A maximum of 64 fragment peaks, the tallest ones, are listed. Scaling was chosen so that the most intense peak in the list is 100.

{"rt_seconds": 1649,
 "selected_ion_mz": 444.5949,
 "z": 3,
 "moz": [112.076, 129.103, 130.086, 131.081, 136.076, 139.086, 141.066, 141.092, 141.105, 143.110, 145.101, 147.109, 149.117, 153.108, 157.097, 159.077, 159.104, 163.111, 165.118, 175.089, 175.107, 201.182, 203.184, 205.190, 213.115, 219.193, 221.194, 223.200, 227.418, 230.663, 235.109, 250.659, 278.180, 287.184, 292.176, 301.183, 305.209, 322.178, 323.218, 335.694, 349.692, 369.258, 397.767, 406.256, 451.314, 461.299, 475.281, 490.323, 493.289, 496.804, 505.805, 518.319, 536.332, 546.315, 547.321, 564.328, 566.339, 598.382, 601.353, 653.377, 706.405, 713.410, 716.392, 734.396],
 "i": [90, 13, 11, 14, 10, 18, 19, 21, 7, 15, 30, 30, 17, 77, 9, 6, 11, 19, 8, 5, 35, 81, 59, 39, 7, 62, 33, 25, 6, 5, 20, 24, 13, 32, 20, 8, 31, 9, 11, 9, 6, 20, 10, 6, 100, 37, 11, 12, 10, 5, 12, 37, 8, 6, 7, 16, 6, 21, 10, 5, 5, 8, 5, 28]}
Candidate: [iTRAQ8plex]-GVGESFK[iTRAQ8plex]
Estimated probability: 95%
Modifications: an iTRAQ 8-plex tag on the N-terminus and an iTRAQ 8-plex tag on K7
Precursor mass error: -5.8 ppm
Explained intensity: 20%
Backbone bonds with an ion: 4 of 6
Precursor neutral mass: 1330.763 Da
Matched peaks: y1 at 451.314; y2 at 598.382; b2 at 461.299; b3 at 518.319; b5 at 734.396; a3 at 490.323; whole tag at 305.209

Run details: The sample was sourced from Capra hircus. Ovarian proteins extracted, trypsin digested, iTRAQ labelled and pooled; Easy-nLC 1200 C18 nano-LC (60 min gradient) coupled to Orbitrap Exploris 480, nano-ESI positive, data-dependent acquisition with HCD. Experimental condition: strain: Anhui white goat; material: ovary; itraq mix: prepubertal and pubertal ovaries. Cleavage enzyme: trypsin.